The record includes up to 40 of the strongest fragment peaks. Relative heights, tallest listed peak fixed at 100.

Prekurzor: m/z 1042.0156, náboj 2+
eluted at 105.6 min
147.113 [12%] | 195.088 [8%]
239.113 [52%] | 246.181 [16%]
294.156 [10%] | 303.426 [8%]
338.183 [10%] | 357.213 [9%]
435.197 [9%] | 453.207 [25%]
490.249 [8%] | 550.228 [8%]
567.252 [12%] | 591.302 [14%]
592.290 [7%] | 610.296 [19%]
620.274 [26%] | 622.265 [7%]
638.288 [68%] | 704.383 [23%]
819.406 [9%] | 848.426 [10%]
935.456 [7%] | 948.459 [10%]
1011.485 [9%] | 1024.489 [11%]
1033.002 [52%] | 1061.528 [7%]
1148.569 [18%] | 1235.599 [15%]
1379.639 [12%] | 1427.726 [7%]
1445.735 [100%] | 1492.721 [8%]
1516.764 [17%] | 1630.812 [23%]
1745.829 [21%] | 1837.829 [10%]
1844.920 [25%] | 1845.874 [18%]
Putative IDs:
- HTVDNAPLSSLEDLTDEVK: 0.99
Mass error: +2.4 ppm
Protein match: FeS assembly protein SufD (BATR1942_14265, A0ABM5M137)
Location: 62-80
Measured neutral mass: 2082.017 Da
Order not shown by the fragments: H1-T2, P7-L8, D16-E17
Ions assigned:
m/z 147.113: y1
m/z 246.181: y2
m/z 490.249: y4
m/z 591.302: y5
m/z 704.383: y6
m/z 819.406: y7
m/z 948.459: y8
m/z 1061.528: y9
m/z 1148.569: y10
m/z 1235.599: y11
m/z 1445.735: y13
m/z 1516.764: y14
m/z 1630.812: y15
m/z 1745.829: y16
m/z 1844.920: y17
m/z 239.113: b2
m/z 338.183: b3
m/z 453.207: b4
m/z 567.252: b5
m/z 638.288: b6
m/z 848.426: b8
m/z 935.456: b9
m/z 1379.639: b13
m/z 1492.721: b14
m/z 1837.829: b17
m/z 357.213: y3-H2O
m/z 1427.726: y13-H2O
m/z 435.197: b4-H2O
m/z 550.228: b5-NH3
m/z 620.274: b6-H2O
m/z 610.296: a6
m/z 1033.002: p-H2O²⁺

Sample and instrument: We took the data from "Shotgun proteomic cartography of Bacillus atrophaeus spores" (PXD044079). Sample organism: Bacillus atrophaeus ATCC 9372. Conditions of this sample: strain: ATCC 9372; material: spores; extract: SDS-PAGE single band, trypsin digest. Digested with trypsin. MS used: Q Exactive HF.